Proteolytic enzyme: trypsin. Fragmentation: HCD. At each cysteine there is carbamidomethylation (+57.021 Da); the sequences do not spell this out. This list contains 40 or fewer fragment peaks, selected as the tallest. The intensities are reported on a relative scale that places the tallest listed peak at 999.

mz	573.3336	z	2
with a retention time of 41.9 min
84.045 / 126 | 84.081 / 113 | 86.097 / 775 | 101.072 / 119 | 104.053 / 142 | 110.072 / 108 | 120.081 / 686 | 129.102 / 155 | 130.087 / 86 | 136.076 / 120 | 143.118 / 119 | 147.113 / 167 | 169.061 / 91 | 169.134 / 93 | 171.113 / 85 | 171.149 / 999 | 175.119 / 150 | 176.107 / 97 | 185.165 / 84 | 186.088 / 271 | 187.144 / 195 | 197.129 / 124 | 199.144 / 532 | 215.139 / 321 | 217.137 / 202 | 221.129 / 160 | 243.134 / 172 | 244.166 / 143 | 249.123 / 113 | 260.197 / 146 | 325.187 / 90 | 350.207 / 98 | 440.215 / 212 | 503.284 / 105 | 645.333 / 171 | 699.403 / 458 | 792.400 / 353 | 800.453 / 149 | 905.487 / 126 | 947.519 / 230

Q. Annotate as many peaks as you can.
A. 171.149: a2 | 86.097: imm(L/I) | 120.081: imm(F) | 199.144: b2 | 699.403: y6 | 947.519: y8 | 440.215: internal PVQD | 147.113: y1 | 221.129: internal FT-CO | 129.102: y1-H2O | 800.453: y7 | 260.197: y2 | 84.045: imm(Q-NH3) | 197.129: internal PV | 101.072: imm(Q) | 84.081: imm(K-NH3) | 249.123: internal FT | 503.284: y4 | 350.207: y6(2+) | 169.134: internal PV-CO | 325.187: internal PVQ | 130.087: y1-NH3

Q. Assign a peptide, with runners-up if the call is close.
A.
1. VVFTPVQDLK (confidence 99%)